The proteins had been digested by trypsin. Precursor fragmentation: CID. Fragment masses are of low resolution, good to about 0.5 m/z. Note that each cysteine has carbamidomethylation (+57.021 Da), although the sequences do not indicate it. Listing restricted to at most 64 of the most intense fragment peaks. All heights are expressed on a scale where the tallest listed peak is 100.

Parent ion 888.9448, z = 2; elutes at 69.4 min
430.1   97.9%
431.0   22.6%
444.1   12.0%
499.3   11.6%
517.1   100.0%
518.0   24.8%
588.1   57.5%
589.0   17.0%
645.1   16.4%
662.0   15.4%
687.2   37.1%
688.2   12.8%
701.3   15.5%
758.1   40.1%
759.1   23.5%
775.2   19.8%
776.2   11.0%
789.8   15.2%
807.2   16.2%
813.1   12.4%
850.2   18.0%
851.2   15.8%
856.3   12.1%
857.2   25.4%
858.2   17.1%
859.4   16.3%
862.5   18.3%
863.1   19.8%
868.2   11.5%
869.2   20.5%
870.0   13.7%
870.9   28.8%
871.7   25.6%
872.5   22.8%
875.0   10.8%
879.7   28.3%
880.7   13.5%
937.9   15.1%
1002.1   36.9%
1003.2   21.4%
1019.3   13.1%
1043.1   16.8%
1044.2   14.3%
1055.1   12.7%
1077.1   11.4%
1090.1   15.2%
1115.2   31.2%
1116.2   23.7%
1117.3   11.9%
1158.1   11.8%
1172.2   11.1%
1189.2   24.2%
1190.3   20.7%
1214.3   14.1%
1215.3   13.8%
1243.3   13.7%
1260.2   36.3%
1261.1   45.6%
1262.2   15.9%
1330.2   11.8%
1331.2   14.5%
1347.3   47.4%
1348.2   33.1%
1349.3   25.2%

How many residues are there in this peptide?
It has 17 residues.

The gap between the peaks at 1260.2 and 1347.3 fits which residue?
That is a gap of 87.1, so it matches serine (S) (residue mass 87.0).

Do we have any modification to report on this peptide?
No.

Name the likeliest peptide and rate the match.
1) MNVAFVLDEGLASPGEK [99%]

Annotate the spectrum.
430.1 is y4+, 517.1 is y5+ +S, 588.1 is y6+ +A, 701.3 is y7+ +L, 758.1 is y8+ +G, 444.1 is y9++ +E, 1002.1 is y10+ +D, 1115.2 is y11+ +L, 1214.3 is y12+ +V, 662.0 is b6+, 775.2 is b7+ +L, 1019.3 is b9+ +DE, 1189.2 is b11+ +GL, 1260.2 is b12+ +A, 1347.3 is b13+ +S, 645.1 is b6-NH3+, 1172.2 is b11-NH3+, 1243.3 is b12-NH3+, 879.7 is p-H2O++, 431.0 is y4+ 13C, 518.0 is y5+ 13C, 589.0 is y6+ 13C, 759.1 is y8+ 13C, 776.2 is b7+ 13C, 1003.2 is y10+ 13C, 1116.2 is y11+ 13C, 1190.3 is b11+ 13C, 1348.2 is b13+ 13C